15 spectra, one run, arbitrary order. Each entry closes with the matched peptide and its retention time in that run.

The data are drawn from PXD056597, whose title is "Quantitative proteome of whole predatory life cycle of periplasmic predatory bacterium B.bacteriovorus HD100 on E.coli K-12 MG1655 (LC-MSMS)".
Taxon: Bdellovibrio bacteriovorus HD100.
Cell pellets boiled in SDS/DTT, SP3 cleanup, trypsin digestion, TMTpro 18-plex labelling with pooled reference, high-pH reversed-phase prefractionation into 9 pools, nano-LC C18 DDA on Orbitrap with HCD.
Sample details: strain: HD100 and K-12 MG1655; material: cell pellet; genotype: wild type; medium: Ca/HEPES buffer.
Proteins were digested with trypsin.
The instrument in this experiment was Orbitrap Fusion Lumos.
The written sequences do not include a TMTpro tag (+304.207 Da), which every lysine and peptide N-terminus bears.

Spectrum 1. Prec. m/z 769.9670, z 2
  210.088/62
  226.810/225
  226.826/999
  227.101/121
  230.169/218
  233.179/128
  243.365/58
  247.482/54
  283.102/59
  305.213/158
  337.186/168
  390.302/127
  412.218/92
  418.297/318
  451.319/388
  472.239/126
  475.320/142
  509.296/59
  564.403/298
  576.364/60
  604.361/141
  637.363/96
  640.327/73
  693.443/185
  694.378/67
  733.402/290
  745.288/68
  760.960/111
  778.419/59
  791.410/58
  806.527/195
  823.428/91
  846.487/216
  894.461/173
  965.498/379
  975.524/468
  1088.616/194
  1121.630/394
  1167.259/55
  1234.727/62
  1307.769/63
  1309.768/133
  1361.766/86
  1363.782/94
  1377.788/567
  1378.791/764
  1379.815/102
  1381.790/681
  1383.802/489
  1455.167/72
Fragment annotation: 451.319 is y1, 564.403 is y2, 693.443 is y3, 806.527 is y4, 1121.630 is y7, 418.297 is b1, 475.320 is b2, 604.361 is b3, 733.402 is b4, 846.487 is b5, 975.524 is b6, 1088.616 is b7, 390.302 is a1, 576.364 is a3, 760.960 is p-H2O²⁺, 305.213 is intact tag
Call: LGEELELK
ID confidence: 99%
RT: 73.7 min

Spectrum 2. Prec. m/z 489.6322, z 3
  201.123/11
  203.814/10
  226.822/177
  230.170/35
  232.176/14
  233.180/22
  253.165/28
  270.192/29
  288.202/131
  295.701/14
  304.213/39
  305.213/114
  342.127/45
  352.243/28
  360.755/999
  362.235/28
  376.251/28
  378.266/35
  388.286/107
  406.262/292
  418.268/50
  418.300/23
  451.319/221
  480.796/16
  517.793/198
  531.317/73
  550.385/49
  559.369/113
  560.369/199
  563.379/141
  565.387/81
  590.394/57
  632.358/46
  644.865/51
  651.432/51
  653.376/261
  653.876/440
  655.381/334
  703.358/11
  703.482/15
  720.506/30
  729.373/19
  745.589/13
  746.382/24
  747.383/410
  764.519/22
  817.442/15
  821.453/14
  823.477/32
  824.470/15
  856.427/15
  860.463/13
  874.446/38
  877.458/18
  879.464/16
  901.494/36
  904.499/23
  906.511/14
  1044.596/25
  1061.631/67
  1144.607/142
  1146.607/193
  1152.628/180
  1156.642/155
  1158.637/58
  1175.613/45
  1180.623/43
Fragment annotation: 451.319 is y1, 304.213 is y2²⁺, 720.506 is y3, 360.755 is y3²⁺, 418.268 is y4²⁺, 1061.631 is y6, 531.317 is y6²⁺, 406.262 is b1, 632.358 is b3, 747.383 is b4, 860.463 is b5, 590.394 is y2-NH3, 295.701 is y2-NH3²⁺, 703.482 is y3-NH3, 352.243 is y3-NH3²⁺, 1044.596 is y6-NH3, 729.373 is b4-H2O, 378.266 is a1, 342.127 is PED internal, 305.213 is intact tag
Call: TPEDLRK
ID confidence: 95%
RT: 43.7 min

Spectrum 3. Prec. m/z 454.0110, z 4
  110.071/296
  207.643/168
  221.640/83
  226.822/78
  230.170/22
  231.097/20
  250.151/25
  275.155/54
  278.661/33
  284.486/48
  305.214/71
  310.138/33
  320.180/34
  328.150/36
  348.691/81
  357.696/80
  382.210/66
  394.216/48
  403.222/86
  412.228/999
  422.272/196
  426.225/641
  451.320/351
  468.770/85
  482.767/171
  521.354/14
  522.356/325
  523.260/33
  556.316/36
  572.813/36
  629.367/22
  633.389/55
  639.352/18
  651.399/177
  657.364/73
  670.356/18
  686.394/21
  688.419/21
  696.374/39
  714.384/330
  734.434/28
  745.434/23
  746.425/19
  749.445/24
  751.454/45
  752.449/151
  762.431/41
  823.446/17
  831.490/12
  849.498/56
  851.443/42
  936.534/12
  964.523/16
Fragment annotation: 451.320 is y1, 522.356 is y2, 651.399 is y3, 752.449 is y4, 849.498 is y5, 221.640 is b1²⁺, 250.151 is b2²⁺, 556.316 is b3, 278.661 is b3²⁺, 657.364 is b4, 714.384 is b5, 357.696 is b5²⁺, 851.443 is b6, 426.225 is b6²⁺, 284.486 is b6³⁺, 964.523 is b7, 482.767 is b7²⁺, 633.389 is y3-H2O, 734.434 is y4-H2O, 831.490 is y5-H2O, 639.352 is b4-H2O, 320.180 is b4-H2O²⁺, 696.374 is b5-H2O, 348.691 is b5-H2O²⁺, 572.813 is b9-H2O²⁺, 629.367 is a4, 686.394 is a5, 823.446 is a6, 936.534 is a7, 231.097 is TE internal, 310.138 is PTE-H2O internal, 328.150 is PTE internal, 110.071 is imm H, 305.214 is intact tag
Call: HGGTGHLPTEAK
ID confidence: 99%
RT: 35.7 min

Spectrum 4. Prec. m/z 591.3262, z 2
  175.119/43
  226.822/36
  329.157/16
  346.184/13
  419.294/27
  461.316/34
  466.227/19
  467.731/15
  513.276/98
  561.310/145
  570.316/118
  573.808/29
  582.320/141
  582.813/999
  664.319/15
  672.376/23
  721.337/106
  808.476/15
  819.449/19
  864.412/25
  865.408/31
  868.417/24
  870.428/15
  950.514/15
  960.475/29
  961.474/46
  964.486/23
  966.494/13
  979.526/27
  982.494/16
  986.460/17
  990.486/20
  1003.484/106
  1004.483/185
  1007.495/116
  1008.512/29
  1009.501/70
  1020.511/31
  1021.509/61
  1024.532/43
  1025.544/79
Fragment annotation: 175.119 is y1, 346.184 is y4, 664.319 is y8, 721.337 is y9, 461.316 is b1, 950.514 is b8, 329.157 is y4-NH3, 672.376 is b5-NH3, 819.449 is b6-NH3, 582.320 is p-H2O²⁺, 582.813 is p-NH3²⁺
Call: RGGGGFGGGR
ID confidence: 99%
RT: 24.6 min

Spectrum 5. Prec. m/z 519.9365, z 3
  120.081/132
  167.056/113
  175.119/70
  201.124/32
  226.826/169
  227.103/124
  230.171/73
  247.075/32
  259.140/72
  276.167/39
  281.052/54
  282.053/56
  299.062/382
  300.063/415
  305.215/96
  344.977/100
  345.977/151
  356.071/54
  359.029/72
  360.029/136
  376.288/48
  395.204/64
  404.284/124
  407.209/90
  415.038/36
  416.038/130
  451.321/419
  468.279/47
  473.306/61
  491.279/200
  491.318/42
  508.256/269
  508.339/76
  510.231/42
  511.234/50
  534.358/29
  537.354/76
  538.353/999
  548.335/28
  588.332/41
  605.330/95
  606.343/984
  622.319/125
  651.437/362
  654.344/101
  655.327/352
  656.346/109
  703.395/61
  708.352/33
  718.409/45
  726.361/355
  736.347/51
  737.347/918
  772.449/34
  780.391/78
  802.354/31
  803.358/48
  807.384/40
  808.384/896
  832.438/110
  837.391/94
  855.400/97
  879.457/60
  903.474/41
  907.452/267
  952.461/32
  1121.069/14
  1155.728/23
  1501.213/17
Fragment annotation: 175.119 is y1, 276.167 is y2, 407.209 is y3, 508.256 is y4, 655.327 is y5, 726.361 is y6, 855.400 is y7, 952.461 is y8, 404.284 is b1, 491.318 is b2, 606.343 is b3, 703.395 is b4, 832.438 is b5, 903.474 is b6, 259.140 is y2-NH3, 708.352 is y6-H2O, 837.391 is y7-H2O, 473.306 is b2-H2O, 588.332 is b3-H2O, 376.288 is a1, 120.081 is imm F, 305.215 is intact tag
Call: VSDPEAFTMTR
ID confidence: 99%
RT: 61.0 min

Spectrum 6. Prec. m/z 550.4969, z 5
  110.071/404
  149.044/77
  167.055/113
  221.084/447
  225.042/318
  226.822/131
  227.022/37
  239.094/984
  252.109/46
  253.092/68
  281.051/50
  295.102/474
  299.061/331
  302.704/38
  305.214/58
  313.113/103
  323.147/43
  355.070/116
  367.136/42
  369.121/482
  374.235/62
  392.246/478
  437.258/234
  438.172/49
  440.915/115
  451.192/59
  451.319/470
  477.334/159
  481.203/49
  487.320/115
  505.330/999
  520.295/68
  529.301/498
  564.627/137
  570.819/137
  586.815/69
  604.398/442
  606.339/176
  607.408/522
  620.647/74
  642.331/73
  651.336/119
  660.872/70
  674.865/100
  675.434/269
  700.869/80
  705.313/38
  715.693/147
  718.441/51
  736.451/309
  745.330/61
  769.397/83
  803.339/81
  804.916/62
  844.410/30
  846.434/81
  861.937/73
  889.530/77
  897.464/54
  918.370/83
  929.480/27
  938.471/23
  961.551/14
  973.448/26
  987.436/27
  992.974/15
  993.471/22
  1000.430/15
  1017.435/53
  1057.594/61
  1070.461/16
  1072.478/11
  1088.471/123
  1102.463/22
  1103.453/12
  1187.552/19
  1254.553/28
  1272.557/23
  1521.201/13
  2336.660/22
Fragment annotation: 451.319 is y1, 607.408 is y3, 736.451 is y4, 437.258 is y5²⁺, 1057.594 is y7, 529.301 is y7²⁺, 586.815 is y8²⁺, 651.336 is y9²⁺, 700.869 is y10²⁺, 769.397 is y11²⁺, 804.916 is y12²⁺, 861.937 is y13²⁺, 620.647 is y14³⁺, 715.693 is y17³⁺, 392.246 is b1, 505.330 is b2, 604.398 is b3, 675.434 is b4, 889.530 is b6, 570.819 is b8²⁺, 606.339 is b9²⁺, 674.865 is b10²⁺, 846.434 is b13²⁺, 564.627 is b13³⁺, 938.471 is b15²⁺, 718.441 is y4-H2O, 520.295 is y7-H2O²⁺, 642.331 is y9-H2O²⁺, 487.320 is b2-H2O, 929.480 is b15-H2O²⁺, 477.334 is a2, 252.109 is HN internal, 253.092 is DH internal, 323.147 is HNA internal, 367.136 is DHN internal, 438.172 is DHNA internal, 451.192 is PSHE internal, 481.203 is HVED internal, 110.071 is imm H, 305.214 is intact tag
Call: SLVAVDHNAHVEDPSHEGVK
ID confidence: 99%
RT: 49.1 min

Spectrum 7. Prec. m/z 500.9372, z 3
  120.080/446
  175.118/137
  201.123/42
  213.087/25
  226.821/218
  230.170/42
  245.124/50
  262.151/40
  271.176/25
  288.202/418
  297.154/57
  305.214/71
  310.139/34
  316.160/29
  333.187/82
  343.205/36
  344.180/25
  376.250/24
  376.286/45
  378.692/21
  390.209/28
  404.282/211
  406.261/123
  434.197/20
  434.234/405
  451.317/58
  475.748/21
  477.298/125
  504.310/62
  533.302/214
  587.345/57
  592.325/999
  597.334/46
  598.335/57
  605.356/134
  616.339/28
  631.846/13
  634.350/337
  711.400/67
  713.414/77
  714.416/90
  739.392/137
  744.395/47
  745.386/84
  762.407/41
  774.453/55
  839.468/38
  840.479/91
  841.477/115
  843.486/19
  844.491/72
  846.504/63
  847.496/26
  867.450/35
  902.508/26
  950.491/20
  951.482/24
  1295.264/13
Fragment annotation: 175.118 is y1, 262.151 is y2, 333.187 is y3, 434.234 is y4, 533.302 is y5, 634.350 is y6, 762.407 is y7, 406.261 is b1, 477.298 is b2, 592.325 is b3, 739.392 is b4, 867.450 is b5, 245.124 is y2-NH3, 316.160 is y3-NH3, 616.339 is y6-H2O, 744.395 is y7-H2O, 745.386 is y7-NH3, 950.491 is b6-H2O, 711.400 is a4, 201.123 is TV internal, 120.080 is imm F, 305.214 is intact tag
Call: TADFQTVTASR
ID confidence: 99%
RT: 49.9 min

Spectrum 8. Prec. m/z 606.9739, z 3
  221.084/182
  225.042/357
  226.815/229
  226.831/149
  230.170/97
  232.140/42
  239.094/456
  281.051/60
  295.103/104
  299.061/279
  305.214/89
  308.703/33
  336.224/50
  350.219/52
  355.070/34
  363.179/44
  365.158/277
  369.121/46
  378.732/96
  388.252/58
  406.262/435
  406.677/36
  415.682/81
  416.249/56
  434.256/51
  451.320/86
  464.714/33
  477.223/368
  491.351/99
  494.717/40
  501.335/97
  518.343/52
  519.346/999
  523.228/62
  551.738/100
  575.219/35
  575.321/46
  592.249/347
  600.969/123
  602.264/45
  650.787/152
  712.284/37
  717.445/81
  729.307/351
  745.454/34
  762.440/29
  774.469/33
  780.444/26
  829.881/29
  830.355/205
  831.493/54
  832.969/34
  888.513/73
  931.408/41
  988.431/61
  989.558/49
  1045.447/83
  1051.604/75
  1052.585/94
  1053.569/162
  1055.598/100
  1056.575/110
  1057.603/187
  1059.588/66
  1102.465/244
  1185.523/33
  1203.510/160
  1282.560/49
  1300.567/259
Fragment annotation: 232.140 is y2, 363.179 is y3, 477.223 is y4, 592.249 is y5, 729.307 is y6, 365.158 is y6²⁺, 830.355 is y7, 415.682 is y7²⁺, 931.408 is y8, 988.431 is y9, 494.717 is y9²⁺, 1045.447 is y10, 523.228 is y10²⁺, 1102.465 is y11, 551.738 is y11²⁺, 1203.510 is y12, 602.264 is y12²⁺, 1300.567 is y13, 650.787 is y13²⁺, 406.262 is b1, 519.346 is b2, 717.445 is b4, 774.469 is b5, 831.493 is b6, 888.513 is b7, 989.558 is b8, 575.219 is y5-NH3, 712.284 is y6-NH3, 406.677 is y7-H2O²⁺, 1282.560 is y13-H2O, 501.335 is b2-H2O, 491.351 is a2, 600.969 is p-H2O³⁺, 305.214 is intact tag
Call: TLPTGGGTTHDNMGR
ID confidence: 99%
RT: 39.6 min

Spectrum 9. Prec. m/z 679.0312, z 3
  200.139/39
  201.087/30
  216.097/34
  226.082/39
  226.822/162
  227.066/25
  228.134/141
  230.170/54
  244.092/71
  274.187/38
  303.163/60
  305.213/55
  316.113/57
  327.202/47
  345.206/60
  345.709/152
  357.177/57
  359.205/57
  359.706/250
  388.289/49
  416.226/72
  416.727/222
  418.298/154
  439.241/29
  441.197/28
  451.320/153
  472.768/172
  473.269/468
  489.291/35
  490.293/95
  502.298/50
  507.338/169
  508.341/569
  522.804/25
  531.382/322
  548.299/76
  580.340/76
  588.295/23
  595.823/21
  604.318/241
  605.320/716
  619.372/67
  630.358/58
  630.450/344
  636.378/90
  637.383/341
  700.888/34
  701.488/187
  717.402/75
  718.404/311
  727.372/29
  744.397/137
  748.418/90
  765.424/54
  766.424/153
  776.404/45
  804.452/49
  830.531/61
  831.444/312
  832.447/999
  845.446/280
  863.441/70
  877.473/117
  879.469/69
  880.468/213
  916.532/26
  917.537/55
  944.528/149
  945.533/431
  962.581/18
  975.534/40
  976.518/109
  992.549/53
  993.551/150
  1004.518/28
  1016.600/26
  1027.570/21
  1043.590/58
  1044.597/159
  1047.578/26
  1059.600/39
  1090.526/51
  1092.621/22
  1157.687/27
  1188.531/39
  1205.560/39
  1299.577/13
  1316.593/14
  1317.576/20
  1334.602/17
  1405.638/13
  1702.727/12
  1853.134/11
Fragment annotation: 274.187 is y2, 502.298 is y4, 630.358 is y5, 744.397 is y6, 845.446 is y7, 1090.526 is y9, 1205.560 is y10, 1334.602 is y11, 1405.638 is y12, 418.298 is b1, 531.382 is b2, 630.450 is b3, 701.488 is b4, 830.531 is b5, 1059.600 is b7, 727.372 is y6-NH3, 1188.531 is y10-NH3, 1316.593 is y11-H2O, 1317.576 is y11-NH3, 305.213 is intact tag
Call: ILVAEDNMTNQEVVR
ID confidence: 99%
Probably mixed in: GQDINLVLNEEGK/3 at m/z 679.72, with 451.320 is y1, 490.293 is b2, 508.341 is y2, 605.320 is b3, 637.383 is y3, 718.404 is b4, 766.424 is y4, 832.447 is b5, 880.468 is y5, 945.533 is b6, 993.551 is y6, 1044.597 is b7, 1092.621 is y7, 1157.687 is b8
RT: 69.5 min

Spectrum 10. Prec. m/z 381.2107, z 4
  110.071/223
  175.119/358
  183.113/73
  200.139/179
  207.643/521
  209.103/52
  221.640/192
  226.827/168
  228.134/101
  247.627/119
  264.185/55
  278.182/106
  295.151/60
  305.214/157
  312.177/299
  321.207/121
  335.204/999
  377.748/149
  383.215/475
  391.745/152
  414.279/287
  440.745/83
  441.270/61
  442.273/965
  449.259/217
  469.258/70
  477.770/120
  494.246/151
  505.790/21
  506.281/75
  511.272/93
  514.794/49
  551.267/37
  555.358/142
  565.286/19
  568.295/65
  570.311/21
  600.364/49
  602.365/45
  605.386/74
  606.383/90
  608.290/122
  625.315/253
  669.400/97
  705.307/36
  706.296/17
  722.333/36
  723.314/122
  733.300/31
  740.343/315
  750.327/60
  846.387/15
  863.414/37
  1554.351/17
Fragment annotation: 175.119 is y1, 312.177 is y2, 383.215 is y3, 511.272 is y4, 568.295 is y5, 625.315 is y6, 740.343 is y7, 442.273 is b1, 221.640 is b1²⁺, 555.358 is b2, 278.182 is b2²⁺, 669.400 is b3, 335.204 is b3²⁺, 391.745 is b4²⁺, 449.259 is b5²⁺, 477.770 is b6²⁺, 506.281 is b7²⁺, 570.311 is b8²⁺, 295.151 is y2-NH3, 494.246 is y4-NH3, 247.627 is y4-NH3²⁺, 551.267 is y5-NH3, 608.290 is y6-NH3, 722.333 is y7-H2O, 723.314 is y7-NH3, 440.745 is b5-NH3²⁺, 469.258 is b6-NH3²⁺, 414.279 is a1, 200.139 is LN-CO internal, 209.103 is AH internal, 228.134 is LN internal, 110.071 is imm H, 305.214 is intact tag
Call: HLNIDGGQAHR
ID confidence: 99%
RT: 33.9 min

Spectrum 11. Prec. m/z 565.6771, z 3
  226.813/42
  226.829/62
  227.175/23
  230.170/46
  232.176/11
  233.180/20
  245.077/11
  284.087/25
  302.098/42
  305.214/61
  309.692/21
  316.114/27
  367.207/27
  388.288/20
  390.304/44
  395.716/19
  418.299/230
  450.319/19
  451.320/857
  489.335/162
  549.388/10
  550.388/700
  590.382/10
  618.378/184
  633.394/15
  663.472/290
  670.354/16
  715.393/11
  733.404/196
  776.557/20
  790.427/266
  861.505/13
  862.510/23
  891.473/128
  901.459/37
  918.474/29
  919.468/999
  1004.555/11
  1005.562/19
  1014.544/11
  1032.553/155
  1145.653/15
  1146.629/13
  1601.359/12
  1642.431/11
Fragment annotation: 451.320 is y1, 550.388 is y2, 663.472 is y3, 776.557 is y4, 418.299 is b1, 489.335 is b2, 618.378 is b3, 733.404 is b4, 790.427 is b5, 919.468 is b6, 1032.553 is b7, 715.393 is b4-H2O, 901.459 is b6-H2O, 1014.544 is b7-H2O, 390.304 is a1, 590.382 is a3, 891.473 is a6, 1004.555 is a7, 227.175 is IL internal, 245.077 is ED internal, 284.087 is EDG-H2O internal, 302.098 is EDG internal, 316.114 is AED internal, 305.214 is intact tag
Call: IAEDGEILVK
ID confidence: 99%
RT: 71.7 min

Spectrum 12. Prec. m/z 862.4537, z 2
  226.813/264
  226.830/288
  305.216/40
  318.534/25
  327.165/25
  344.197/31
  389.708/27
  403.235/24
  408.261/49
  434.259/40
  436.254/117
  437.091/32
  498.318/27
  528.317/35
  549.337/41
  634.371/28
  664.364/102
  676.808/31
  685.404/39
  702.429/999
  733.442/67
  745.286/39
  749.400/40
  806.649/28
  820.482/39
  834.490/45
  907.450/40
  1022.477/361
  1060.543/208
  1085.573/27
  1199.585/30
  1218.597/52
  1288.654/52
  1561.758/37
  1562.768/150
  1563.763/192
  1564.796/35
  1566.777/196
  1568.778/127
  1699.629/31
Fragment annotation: 702.429 is y6, 1060.543 is y10, 1288.654 is y12, 436.254 is b1, 549.337 is b2, 664.364 is b3, 907.450 is b6, 1022.477 is b7, 1218.597 is b9, 685.404 is y6-NH3, 408.261 is a1, 344.197 is PVF internal, 528.317 is PVFIA internal, 305.216 is intact tag
Call: MLDGGEDPVFIAR
ID confidence: 99%
RT: 76.2 min

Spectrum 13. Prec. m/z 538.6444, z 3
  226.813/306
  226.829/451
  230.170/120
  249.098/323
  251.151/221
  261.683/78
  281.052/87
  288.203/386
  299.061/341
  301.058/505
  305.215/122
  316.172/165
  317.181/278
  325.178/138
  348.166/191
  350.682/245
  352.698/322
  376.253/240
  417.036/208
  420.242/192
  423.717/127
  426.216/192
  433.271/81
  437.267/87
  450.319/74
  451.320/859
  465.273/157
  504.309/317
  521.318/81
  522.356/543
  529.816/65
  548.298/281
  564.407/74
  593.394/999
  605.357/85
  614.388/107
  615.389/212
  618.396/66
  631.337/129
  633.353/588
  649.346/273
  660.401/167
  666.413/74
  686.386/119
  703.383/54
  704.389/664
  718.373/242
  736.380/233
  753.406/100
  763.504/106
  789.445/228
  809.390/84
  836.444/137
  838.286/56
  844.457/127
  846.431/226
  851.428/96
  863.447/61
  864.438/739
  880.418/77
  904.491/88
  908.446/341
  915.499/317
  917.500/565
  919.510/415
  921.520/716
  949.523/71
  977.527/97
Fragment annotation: 451.320 is y1, 522.356 is y2, 261.683 is y2²⁺, 593.394 is y3, 763.504 is y5, 376.253 is b1, 504.309 is b2, 633.353 is b3, 704.389 is b4, 851.428 is b5, 908.446 is b6, 686.386 is b4-H2O, 605.357 is a3, 305.215 is intact tag
Call: AQEAM[Oxidation]GIAAK
ID confidence: 99%
RT: 46.7 min

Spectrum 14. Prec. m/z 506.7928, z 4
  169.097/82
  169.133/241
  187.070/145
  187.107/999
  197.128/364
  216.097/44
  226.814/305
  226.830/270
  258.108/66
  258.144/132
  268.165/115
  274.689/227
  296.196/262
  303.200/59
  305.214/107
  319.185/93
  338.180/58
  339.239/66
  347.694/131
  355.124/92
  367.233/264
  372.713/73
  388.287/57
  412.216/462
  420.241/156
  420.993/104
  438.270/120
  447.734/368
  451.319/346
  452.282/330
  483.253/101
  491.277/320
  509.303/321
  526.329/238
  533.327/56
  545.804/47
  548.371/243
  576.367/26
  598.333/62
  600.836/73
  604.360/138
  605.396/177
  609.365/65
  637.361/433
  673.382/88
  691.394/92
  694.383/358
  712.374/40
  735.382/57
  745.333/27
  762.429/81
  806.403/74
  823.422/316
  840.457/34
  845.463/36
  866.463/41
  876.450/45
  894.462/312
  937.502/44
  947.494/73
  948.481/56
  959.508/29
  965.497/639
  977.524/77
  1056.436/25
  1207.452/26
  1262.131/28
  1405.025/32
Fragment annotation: 451.319 is y1, 548.371 is y2, 274.689 is y2²⁺, 605.396 is y3, 303.200 is y3²⁺, 491.277 is b2, 604.360 is b3, 691.394 is b4, 762.429 is b5, 977.524 is b7, 673.382 is b4-H2O, 845.463 is b6-H2O, 959.508 is b7-H2O, 576.367 is a3, 305.214 is intact tag
Call: GEISATNIESIGPK
ID confidence: 99%
RT: 66.6 min

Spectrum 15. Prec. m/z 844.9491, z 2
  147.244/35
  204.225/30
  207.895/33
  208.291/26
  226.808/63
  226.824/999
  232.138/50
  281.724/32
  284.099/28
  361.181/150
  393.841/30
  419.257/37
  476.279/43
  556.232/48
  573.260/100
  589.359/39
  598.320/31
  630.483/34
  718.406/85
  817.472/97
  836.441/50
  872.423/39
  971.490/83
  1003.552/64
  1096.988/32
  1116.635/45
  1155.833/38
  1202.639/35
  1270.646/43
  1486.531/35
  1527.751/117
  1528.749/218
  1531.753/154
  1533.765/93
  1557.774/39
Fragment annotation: 232.138 is y2, 361.181 is y3, 573.260 is y5, 872.423 is y7, 971.490 is y8, 1270.646 is y11, 419.257 is b1, 476.279 is b2, 589.359 is b3, 718.406 is b4, 817.472 is b5, 1003.552 is b6, 1116.635 is b7, 556.232 is y5-NH3, 836.441 is p-NH3²⁺
Call: NGIEVWLPDEGR
ID confidence: 99%
RT: 77.3 min